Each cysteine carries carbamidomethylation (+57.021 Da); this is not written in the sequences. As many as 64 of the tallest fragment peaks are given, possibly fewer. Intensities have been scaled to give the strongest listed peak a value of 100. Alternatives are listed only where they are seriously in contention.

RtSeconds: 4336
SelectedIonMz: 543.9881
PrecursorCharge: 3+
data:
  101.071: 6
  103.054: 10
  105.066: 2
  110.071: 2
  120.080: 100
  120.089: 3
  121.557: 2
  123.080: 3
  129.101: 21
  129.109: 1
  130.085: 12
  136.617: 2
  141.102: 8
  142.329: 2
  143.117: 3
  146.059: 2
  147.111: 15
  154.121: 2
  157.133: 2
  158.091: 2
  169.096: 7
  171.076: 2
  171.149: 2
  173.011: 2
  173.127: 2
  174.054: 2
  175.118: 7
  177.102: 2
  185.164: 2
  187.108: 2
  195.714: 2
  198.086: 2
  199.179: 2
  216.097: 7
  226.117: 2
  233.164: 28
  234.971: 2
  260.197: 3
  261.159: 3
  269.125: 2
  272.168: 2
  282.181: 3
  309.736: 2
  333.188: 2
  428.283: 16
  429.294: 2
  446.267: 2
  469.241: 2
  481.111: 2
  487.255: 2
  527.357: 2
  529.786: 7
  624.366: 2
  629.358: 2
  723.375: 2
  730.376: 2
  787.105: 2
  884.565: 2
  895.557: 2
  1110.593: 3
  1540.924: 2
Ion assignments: 147.11 is y_1 +K, 260.20 is y_2 +I, 428.28 is y_4 +PA, 527.36 is y_5 +V, 261.16 is b_2 +FL, 129.10 is y_1-H2O, 130.09 is y_1-NH3, 624.37 is y_6-H2O, 730.38 is b_7-NH3, 233.16 is a_2, 141.10 is internal PA-CO, 169.10 is internal PA, 198.09 is internal SQ-H2O, 216.10 is internal SQ, 282.18 is internal PAI, 101.07 is imm(Q), 120.08 is imm(F)
Assignment: FLLSQSALKDVPAIK
Confidence in the match: 90%
PTMs: none | Formula: C76H128N18O21 | Calculated mass: 1628.9501 Da | Precursor error: -4.7 ppm | Matched intensity: 69% | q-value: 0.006 | Protein: Lipoprotein (SCO0996, Q9EX42) | Precursor neutral mass: 1628.942 Da | Order not shown by the fragments: F1-L2, L3-D10, P12-A13

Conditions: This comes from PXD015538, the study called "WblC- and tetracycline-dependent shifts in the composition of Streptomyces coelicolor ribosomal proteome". The sample was obtained from Streptomyces coelicolor A3(2). Experimental condition: strain: A3(2); material: 70S ribosome fraction; genotype: wblC deletion mutant; treatment: tetracycline; dose: 0.25 µg/ml; time: 2 h. Proteolysis was carried out with trypsin. For these measurements the instrument was Q Exactive and fragmentation was done by HCD.